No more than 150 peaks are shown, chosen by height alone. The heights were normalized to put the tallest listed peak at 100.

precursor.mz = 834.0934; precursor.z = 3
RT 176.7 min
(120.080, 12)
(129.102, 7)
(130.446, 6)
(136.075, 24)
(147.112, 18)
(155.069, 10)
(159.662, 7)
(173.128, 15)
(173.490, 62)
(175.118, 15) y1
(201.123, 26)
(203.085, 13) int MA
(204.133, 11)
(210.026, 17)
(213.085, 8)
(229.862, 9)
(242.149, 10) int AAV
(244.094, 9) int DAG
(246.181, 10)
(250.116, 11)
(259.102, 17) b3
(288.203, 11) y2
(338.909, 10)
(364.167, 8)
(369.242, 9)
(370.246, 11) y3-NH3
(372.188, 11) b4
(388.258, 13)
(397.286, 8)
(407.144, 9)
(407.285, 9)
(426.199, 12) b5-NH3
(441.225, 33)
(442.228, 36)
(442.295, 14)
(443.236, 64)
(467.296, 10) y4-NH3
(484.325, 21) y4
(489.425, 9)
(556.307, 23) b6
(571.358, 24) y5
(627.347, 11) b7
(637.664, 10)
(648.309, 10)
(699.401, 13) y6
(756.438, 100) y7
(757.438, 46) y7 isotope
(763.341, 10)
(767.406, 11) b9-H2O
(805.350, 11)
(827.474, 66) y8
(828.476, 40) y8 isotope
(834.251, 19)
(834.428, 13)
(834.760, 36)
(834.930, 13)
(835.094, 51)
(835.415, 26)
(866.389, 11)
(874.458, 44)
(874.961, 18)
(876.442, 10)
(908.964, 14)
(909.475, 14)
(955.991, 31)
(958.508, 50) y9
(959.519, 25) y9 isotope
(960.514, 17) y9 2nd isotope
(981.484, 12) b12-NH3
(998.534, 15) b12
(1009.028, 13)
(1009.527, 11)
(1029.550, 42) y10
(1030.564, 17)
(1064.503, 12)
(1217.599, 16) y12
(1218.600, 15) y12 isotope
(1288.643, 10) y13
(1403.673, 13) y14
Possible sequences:
#1 SGNLALAASAAAVDAGMAMAGQSPVLR - 0.99
Modified residues: none
Theoretical neutral mass: 2499.2574 Da
Protein: Polypyrimidine tract-binding protein 1 (Ptbp1, P17225)
Precursor neutral mass: 2499.258 Da
Residues whose order the peaks leave open: S1-N3, A5-L6, A8-A12, G16-M17, P24-V25

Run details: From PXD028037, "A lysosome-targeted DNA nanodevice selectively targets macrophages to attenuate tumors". The biological material was derived from Mus musculus. Digestion enzyme: trypsin. Peptides were fragmented with HCD and the spectra were recorded on Orbitrap Fusion Lumos.